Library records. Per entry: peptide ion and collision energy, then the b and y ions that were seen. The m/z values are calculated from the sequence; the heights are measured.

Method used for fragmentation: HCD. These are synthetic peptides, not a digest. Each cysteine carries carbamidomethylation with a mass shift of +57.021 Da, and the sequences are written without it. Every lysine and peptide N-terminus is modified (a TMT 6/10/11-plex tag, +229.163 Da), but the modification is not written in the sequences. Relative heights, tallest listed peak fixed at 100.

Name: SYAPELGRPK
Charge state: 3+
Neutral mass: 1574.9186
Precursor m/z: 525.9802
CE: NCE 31
237.17 [14][y2^2]  317.20 [4][b1]  376.28 [11][y1]  400.27 [94][y5^2]  473.33 [75][y2]
480.27 [11][b2]  513.32 [12][y7^2]  548.84 [8][y8^2]  551.30 [49][b3]  552.31 [54][b8^2]
600.83 [4][b9^2]  630.37 [17][y9^2]  777.40 [100][b5]  890.48 [6][b6]  947.50 [7][b7]
1025.63 [13][y7]

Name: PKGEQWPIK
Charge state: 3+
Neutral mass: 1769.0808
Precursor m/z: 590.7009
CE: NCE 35
293.71 [12][y3^2]  342.74 [5][b2^2]  371.25 [4][b3^2]  376.28 [46][y1]  386.75 [2][y4^2]
435.78 [33][b4^2]  489.36 [16][y2]  499.81 [77][b5^2]  586.41 [100][y3]  592.85 [43][b6^2]
641.37 [7][b7^2]  697.91 [8][b8^2]  722.44 [2][y8^2]  741.50 [1][b3]  772.49 [16][y4]
870.54 [7][b4]  900.55 [5][y5]  998.60 [16][b5]  1029.59 [4][y6]  1086.61 [3][y7]
1184.68 [8][b6]

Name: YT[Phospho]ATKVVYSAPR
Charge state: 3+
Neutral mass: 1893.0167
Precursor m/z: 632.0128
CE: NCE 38
175.12 [33][y1]  272.17 [19][y2]  343.21 [8][y3]  393.23 [30][b1]  430.24 [9][y4]
552.30 [7][b5^2]  574.25 [5][b2]  574.85 [18][y8^2]  601.83 [15][b6^2]  625.38 [21][y9^2]
651.37 [10][b7^2]  660.90 [100][y10^2]  692.37 [18][y6]  732.90 [4][b8^2]  776.41 [3][b9^2]
791.44 [14][y7]  860.46 [5][b11^2]

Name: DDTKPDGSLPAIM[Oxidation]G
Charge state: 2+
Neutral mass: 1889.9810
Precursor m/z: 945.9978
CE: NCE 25
223.07 [13][y2]  336.16 [12][y3]  345.20 [9][b1]  460.22 [20][b2]  504.25 [80][y5]
561.27 [2][b3]  594.32 [1][b7^2]  617.33 [5][y6]  637.84 [6][b8^2]  694.38 [44][b9^2]
742.90 [10][b10^2]  761.39 [12][y8]  778.42 [55][b11^2]  834.96 [100][b12^2]  908.48 [47][b13^2]
918.53 [16][b4]  973.47 [8][y10]  1130.61 [23][b6]  1187.63 [1][b7]  1274.66 [5][b8]
1387.75 [27][b9]  1431.77 [4][y12]  1546.80 [2][y13]  1555.84 [2][b11]  1668.92 [1][b12]

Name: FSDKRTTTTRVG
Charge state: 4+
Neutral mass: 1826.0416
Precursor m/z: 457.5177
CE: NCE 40
175.11 [8][y2]  331.21 [4][y3]  364.89 [6][b5^3]  377.24 [13][b1]  398.57 [1][b6^3]
416.92 [100][y9^3]  432.26 [17][y4]  446.25 [8][y8^2]  464.27 [15][b2]  465.94 [2][b8^3]
468.78 [19][b4^2]  484.28 [4][y11^3]  499.62 [5][b9^3]  533.30 [28][y5]  546.83 [17][b5^2]
579.30 [75][b3]  634.35 [16][y6]  725.91 [2][y11^2]  735.40 [14][y7]

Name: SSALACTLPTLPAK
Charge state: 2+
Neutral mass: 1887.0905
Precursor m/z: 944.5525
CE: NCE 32
317.20 [7][b1]  376.28 [23][y1]  404.23 [8][b2]  475.27 [23][b3]  544.37 [100][y3]
588.36 [33][b4]  657.45 [14][y4]  659.39 [29][b5]  758.50 [4][y5]  819.42 [20][b6]
855.55 [83][y6]  920.47 [35][b7]  968.63 [11][y7]  1033.55 [52][b8]  1069.68 [9][y8]
1130.61 [1][b9]  1229.71 [10][y9]  1231.66 [10][b10]  1300.75 [10][y10]  1344.74 [12][b11]
1413.83 [3][y11]  1484.87 [2][y12]  1512.83 [2][b13]  1571.90 [2][y13]

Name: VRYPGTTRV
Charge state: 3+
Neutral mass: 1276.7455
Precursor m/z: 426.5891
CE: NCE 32
118.09 [7][y1]  243.17 [100][b2^2]  274.19 [4][y2]  315.68 [43][y6^2]  324.71 [24][b3^2]
329.24 [18][b1]  373.23 [5][b4^2]  375.24 [10][y3]  397.21 [4][y7^2]  401.74 [11][b5^2]
452.27 [19][b6^2]  475.26 [10][y8^2]  476.28 [20][y4]  485.34 [3][b2]  502.79 [26][b7^2]
533.30 [60][y5]  630.36 [63][y6]  793.42 [8][y7]

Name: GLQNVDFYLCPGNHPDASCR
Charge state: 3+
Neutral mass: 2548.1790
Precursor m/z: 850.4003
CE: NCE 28
175.12 [20][y1]  421.68 [10][y7^2]  422.18 [9][y3]  493.22 [31][y4]  528.33 [8][b3]
555.74 [91][y10^2]  635.76 [37][y11^2]  642.38 [15][b4]  692.30 [9][y12^2]  705.30 [89][y6]
741.45 [19][b5]  842.36 [12][y7]  847.36 [10][y14^2]  856.47 [89][b6]  922.95 [25][b14^2]
1003.54 [64][b7]  1013.42 [12][y9]  1028.99 [13][b16^2]  1110.47 [100][y10]  1166.60 [46][b8]
1270.51 [42][y11]  1279.69 [41][b9]  1383.59 [14][y12]  1439.72 [27][b10]